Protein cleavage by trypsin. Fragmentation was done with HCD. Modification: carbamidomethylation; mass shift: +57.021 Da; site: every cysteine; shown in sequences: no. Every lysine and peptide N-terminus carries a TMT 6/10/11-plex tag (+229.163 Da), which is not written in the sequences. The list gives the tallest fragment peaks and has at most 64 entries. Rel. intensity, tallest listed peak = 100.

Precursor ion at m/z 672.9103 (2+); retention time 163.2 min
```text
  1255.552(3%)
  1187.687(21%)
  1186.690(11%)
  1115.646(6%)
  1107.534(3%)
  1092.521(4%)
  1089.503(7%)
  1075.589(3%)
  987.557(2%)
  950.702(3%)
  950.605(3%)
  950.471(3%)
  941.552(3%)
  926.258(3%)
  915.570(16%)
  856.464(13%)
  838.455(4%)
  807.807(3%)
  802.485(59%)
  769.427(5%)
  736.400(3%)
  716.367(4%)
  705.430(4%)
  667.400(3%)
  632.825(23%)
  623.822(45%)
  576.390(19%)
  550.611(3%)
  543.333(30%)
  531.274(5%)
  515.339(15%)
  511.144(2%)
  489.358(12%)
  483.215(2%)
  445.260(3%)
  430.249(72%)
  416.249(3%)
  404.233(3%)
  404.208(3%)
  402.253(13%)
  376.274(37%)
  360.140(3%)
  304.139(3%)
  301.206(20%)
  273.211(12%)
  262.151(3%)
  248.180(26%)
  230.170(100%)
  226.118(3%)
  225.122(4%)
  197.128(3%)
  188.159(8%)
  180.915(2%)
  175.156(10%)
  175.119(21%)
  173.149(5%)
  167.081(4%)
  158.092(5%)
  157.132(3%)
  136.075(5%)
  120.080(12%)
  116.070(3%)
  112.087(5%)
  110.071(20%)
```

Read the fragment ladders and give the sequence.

Precursor: m/z 672.9103; charge: 2+; neutral mass: 1343.806 Da.

y ladder, starting at 19.018 for water plus a proton, read from the C-terminus:
y1 376.274: +357.256 = K(+229.16)
y2 489.358: +113.084 = L/I
y3 576.390: +87.032 = S
y4 705.430: +129.040 = E
y5 802.485: +97.055 = P
y6 915.570: +113.085 = L/I
Last y ion to whole peptide (MH+): 429.24 = a gap that may be A + E, after taking off the terminal +229.16 (this step gives no order)

b series, read from the N-terminus, beginning at a proton (1.007):
b1 301.206: +300.199 = A with the terminal +229.16
b2 430.249: +129.043 = E
b3 543.333: +113.084 = L/I
b5 769.427: +226.094 = a gap that may be E + P (this step gives no order)
b6 856.464: +87.037 = S
Gap between the last b ion and the whole peptide (MH+, less water): 470.34 = a gap that may be K(+229.16) + L/I (this step gives no order)

The peptide that matches is AELPESLK, with a calculated mass of 1343.807 Da. Note that the steps do not separate L from I.

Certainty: 0.99
Peak annotations: 376.274 (y1 +K), 489.358 (y2 +L), 576.390 (y3 +S), 705.430 (y4 +E), 802.485 (y5 +P), 915.570 (y6 +L), 301.206 (b1 +A), 430.249 (b2 +E), 543.333 (b3 +L), 769.427 (b5 +PE), 856.464 (b6 +S), 838.455 (b6-H2O), 273.211 (a1), 402.253 (a2), 515.339 (a3), 230.170 (whole tag)